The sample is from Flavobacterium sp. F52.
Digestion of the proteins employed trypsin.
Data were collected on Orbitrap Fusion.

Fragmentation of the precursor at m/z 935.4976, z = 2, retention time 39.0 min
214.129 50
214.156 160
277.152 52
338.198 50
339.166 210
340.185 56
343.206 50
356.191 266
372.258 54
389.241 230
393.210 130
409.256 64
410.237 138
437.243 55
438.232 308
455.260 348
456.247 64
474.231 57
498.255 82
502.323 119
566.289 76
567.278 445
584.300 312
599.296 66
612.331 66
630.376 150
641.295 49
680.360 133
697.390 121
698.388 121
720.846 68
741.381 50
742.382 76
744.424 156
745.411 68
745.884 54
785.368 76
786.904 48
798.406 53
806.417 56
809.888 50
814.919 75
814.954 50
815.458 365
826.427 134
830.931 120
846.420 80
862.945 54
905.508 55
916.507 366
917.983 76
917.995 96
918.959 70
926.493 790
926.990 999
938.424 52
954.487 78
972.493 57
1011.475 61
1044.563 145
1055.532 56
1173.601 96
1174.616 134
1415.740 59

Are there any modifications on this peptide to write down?
No modifications to list.

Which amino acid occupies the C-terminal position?
K, lysine.

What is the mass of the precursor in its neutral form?
1868.981 Da. Working: subtract the proton mass 1.00728 from the m/z, then multiply by 2.

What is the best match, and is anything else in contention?
QINVELEQTANQLIEK
Confidence: 0.99

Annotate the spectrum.
precursor-NH3 2+ at 926.99 | precursor-H2O 2+ at 926.49 | b5-NH3 at 567.28 | y8 at 916.51 | y7 at 815.46 | b4 at 455.26 | b5 at 584.30 | b4-NH3 at 438.23 | b3 at 356.19 | y3 at 389.24 | b3-NH3 at 339.17 | a2 at 214.16 | y6 at 744.42 | y5 at 630.38 | y9 at 1044.56 | b7 at 826.43 | b6-NH3 at 680.36 | b6 at 697.39 | y4 at 502.32 | y10 at 1173.60 | b8 at 954.49 | b5-H2O at 566.29 | y14 2+ at 814.92 | INVE internal at 456.25 | y12 at 1415.74 | y14-NH3 2+ at 806.42 | b9 at 1055.53 | b4-H2O at 437.24 | y15-NH3 2+ at 862.95

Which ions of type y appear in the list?
y3, y4, y5, y6, y7, y8, y9, y10, y12 and y14.

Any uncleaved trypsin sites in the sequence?
Count: 0.